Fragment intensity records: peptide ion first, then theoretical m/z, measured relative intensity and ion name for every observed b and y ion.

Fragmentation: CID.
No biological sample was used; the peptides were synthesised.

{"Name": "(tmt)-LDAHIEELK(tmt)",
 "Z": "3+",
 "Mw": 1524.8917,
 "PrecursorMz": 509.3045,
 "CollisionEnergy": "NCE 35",
 "mz": [333.692, 343.254, 376.276, 390.234, 430.768, 454.756, 458.281, 489.360, 499.298, 519.277, 529.318, 534.816, 575.819, 592.330, 618.402, 666.377, 747.445, 779.461, 860.529, 1183.652],
 "intensity": [880, 20, 880, 330, 120, 820, 1000, 540, 380, 670, 230, 970, 300, 70, 540, 660, 800, 40, 210, 10],
 "ion": ["b4++", "b1+", "y1+", "b5++", "y5++", "b6++", "b2+", "y2+", "y6++", "b7++", "b3+", "y7++", "b8++", "y8++", "y3+", "b4+", "y4+", "b5+", "y5+", "y8+"]}

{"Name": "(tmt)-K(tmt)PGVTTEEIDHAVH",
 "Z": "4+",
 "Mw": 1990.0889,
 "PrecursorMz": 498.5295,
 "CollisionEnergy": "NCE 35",
 "mz": [156.077, 231.122, 232.124, 255.145, 289.638, 294.218, 326.182, 342.744, 346.180, 371.255, 410.701, 420.789, 436.546, 463.241, 468.897, 471.313, 475.222, 521.837, 525.746, 555.979, 576.270, 578.268, 579.658, 586.358, 587.428, 612.680, 625.804, 650.879, 684.481, 691.352, 702.841, 707.421, 764.935, 820.395, 840.571, 949.437],
 "intensity": [130, 20, 80, 30, 50, 90, 40, 40, 100, 50, 90, 140, 10, 200, 20, 310, 30, 210, 20, 300, 20, 210, 630, 610, 120, 500, 30, 1000, 10, 80, 80, 80, 300, 40, 30, 10],
 "ion": ["y1+", "y6+++", "y4++", "y2+", "y5++", "b1++", "y3+", "b2++", "y6++", "b3++", "y7++", "b4++", "y12+++", "y4+", "y13+++", "b5++", "y8++", "b6++", "y9++", "b11+++", "y10++", "y5+", "b12+++", "b7++", "b1+", "b13+++", "y11++", "b8++", "b2+", "y6+", "y13++", "b9++", "b10++", "y7+", "b4+", "y8+"]}

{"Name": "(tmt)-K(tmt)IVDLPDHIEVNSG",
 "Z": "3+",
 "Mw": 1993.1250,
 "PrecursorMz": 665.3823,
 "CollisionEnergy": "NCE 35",
 "mz": [277.114, 350.760, 400.294, 457.807, 505.225, 514.349, 540.770, 587.428, 618.309, 620.389, 647.817, 688.919, 745.461, 755.368, 809.982, 859.516, 914.608, 916.538, 1027.692, 1080.532],
 "intensity": [10, 20, 20, 100, 20, 30, 1000, 10, 10, 160, 30, 310, 170, 10, 230, 120, 30, 20, 10, 20],
 "ion": ["y3+", "b2++", "b3++", "b4++", "y5+", "b5++", "y10++", "b1+", "y6+", "b7++", "y12++", "b8++", "b9++", "y7+", "b10++", "b11++", "b4+", "b12++", "b5+", "y10+"]}

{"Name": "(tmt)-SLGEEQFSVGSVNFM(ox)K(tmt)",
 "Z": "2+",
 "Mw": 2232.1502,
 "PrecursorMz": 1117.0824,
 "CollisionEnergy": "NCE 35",
 "mz": [317.202, 376.276, 430.286, 487.308, 523.311, 607.326, 616.350, 670.380, 680.860, 744.890, 745.393, 784.422, 809.411, 873.452, 883.491, 902.443, 958.985, 970.523, 1020.520, 1027.544, 1107.552, 1126.613, 1206.620, 1213.645, 1263.642, 1350.674, 1360.713, 1449.742, 1488.772, 1563.785, 1617.814, 1710.854, 1746.857, 1803.878, 1857.889, 1916.963],
 "intensity": [43, 234, 128, 64, 96, 21, 351, 160, 21, 74, 479, 372, 11, 627, 96, 21, 64, 181, 776, 1000, 873, 117, 755, 468, 223, 192, 309, 277, 213, 192, 277, 213, 32, 181, 85, 74],
 "ion": ["b1+", "y1+", "b2+", "b3+", "y2+", "y9++", "b4+", "y3+", "y10++", "y11++", "b5+", "y4+", "y12++", "b6+", "y5+", "y14++", "y15++", "y6+", "b7+", "y7+", "b8+", "y8+", "b9+", "y9+", "b10+", "b11+", "y10+", "b12+", "y11+", "b13+", "y12+", "b14+", "y13+", "y14+", "b15+", "y15+"]}

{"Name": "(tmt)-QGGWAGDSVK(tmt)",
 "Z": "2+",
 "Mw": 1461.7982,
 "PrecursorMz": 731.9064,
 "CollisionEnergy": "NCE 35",
 "mz": [358.229, 376.276, 415.250, 472.272, 475.344, 562.376, 658.351, 677.403, 786.410, 805.462, 901.437, 988.469, 991.541, 1048.562, 1087.537, 1105.584],
 "intensity": [130, 250, 60, 80, 50, 1000, 270, 50, 50, 180, 870, 70, 50, 60, 130, 270],
 "ion": ["b1+", "y1+", "b2+", "b3+", "y2+", "y3+", "b4+", "y4+", "b6+", "y6+", "b7+", "b8+", "y7+", "y8+", "b9+", "y9+"]}

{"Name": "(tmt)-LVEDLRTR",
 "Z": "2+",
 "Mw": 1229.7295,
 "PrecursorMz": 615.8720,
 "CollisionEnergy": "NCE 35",
 "mz": [175.119, 276.167, 343.254, 432.268, 442.323, 444.749, 478.292, 528.816, 545.352, 571.365, 660.379, 686.392, 789.421, 799.476, 888.490, 955.577, 1056.625],
 "intensity": [10, 30, 90, 20, 80, 10, 50, 240, 530, 230, 110, 1000, 30, 50, 50, 40, 80],
 "ion": ["y1+", "y2+", "b1+", "y3+", "b2+", "y7++", "b6++", "b7++", "y4+", "b3+", "y5+", "b4+", "y6+", "b5+", "y7+", "b6+", "b7+"]}

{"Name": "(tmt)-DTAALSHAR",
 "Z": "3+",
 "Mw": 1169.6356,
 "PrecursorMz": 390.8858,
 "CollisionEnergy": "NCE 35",
 "mz": [175.119, 192.111, 235.627, 246.156, 292.169, 327.688, 345.197, 363.206, 383.215, 413.730, 446.245, 463.251, 470.247, 498.769, 517.282, 583.331, 588.319, 654.368, 701.403, 788.435],
 "intensity": [120, 150, 250, 180, 270, 120, 70, 40, 370, 30, 100, 100, 1000, 80, 390, 220, 940, 60, 140, 40],
 "ion": ["y1+", "y3++", "y4++", "y2+", "y5++", "y6++", "b1+", "y7++", "y3+", "y8++", "b2+", "b7++", "y4+", "b8++", "b3+", "y5+", "b4+", "y6+", "b5+", "b6+"]}

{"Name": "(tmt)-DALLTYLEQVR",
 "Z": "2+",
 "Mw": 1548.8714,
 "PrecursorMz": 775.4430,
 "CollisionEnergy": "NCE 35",
 "mz": [274.187, 345.197, 402.246, 416.234, 511.287, 529.318, 531.289, 603.348, 642.402, 644.373, 743.450, 807.436, 906.513, 908.484, 1019.597, 1021.568, 1134.652, 1148.640, 1205.689, 1276.699, 1375.767],
 "intensity": [40, 640, 360, 650, 30, 990, 170, 30, 840, 250, 550, 470, 560, 980, 490, 1000, 540, 600, 690, 250, 160],
 "ion": ["y2+", "b1+", "y3+", "b2+", "y8++", "b3+", "y4+", "y10++", "b4+", "y5+", "b5+", "y6+", "b6+", "y7+", "b7+", "y8+", "y9+", "b8+", "y10+", "b9+", "b10+"]}

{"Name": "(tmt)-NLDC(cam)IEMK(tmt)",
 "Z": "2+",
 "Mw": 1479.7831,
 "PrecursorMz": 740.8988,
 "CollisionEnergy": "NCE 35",
 "mz": [344.213, 375.225, 376.276, 457.297, 507.316, 569.296, 572.324, 636.359, 732.355, 749.443, 845.439, 909.474, 974.481, 1024.500, 1105.522, 1137.585],
 "intensity": [270, 40, 220, 140, 410, 10, 1000, 270, 700, 70, 210, 970, 370, 320, 190, 160],
 "ion": ["b1+", "y4++", "y1+", "b2+", "y2+", "y7++", "b3+", "y3+", "b4+", "y4+", "b5+", "y5+", "b6+", "y6+", "b7+", "y7+"]}

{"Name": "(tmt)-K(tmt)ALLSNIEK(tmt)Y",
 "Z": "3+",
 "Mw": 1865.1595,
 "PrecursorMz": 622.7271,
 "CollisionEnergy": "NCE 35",
 "mz": [294.218, 329.736, 386.278, 442.820, 486.336, 491.774, 539.339, 543.358, 548.316, 587.428, 599.900, 604.858, 658.465, 664.421, 668.382, 771.549, 781.466, 843.050, 884.633, 895.509, 971.665, 982.541, 1085.708, 1095.625, 1198.792, 1208.709, 1279.746, 1327.835],
 "intensity": [70, 280, 440, 580, 330, 10, 320, 1000, 60, 80, 630, 50, 40, 430, 590, 60, 220, 20, 70, 150, 40, 280, 50, 120, 10, 20, 20, 20],
 "ion": ["b1++", "b2++", "b3++", "b4++", "b5++", "y6++", "y2+", "b6++", "y7++", "b1+", "b7++", "y8++", "b2+", "b8++", "y3+", "b3+", "y4+", "b9++", "b4+", "y5+", "b5+", "y6+", "b6+", "y7+", "b7+", "y8+", "y9+", "b8+"]}

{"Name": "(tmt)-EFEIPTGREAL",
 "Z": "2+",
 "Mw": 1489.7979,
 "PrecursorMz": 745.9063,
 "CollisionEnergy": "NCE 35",
 "mz": [332.182, 359.213, 488.283, 506.281, 545.304, 566.803, 580.319, 635.324, 644.840, 646.352, 680.359, 748.408, 845.461, 856.489, 946.508, 985.531, 1003.530, 1132.600],
 "intensity": [10, 170, 20, 110, 40, 40, 120, 1000, 130, 30, 240, 170, 10, 320, 50, 90, 30, 200],
 "ion": ["y3+", "b1+", "y4+", "b2+", "y5+", "y10++", "b8++", "b3+", "b9++", "y6+", "b10++", "b4+", "b5+", "y8+", "b6+", "y9+", "b7+", "y10+"]}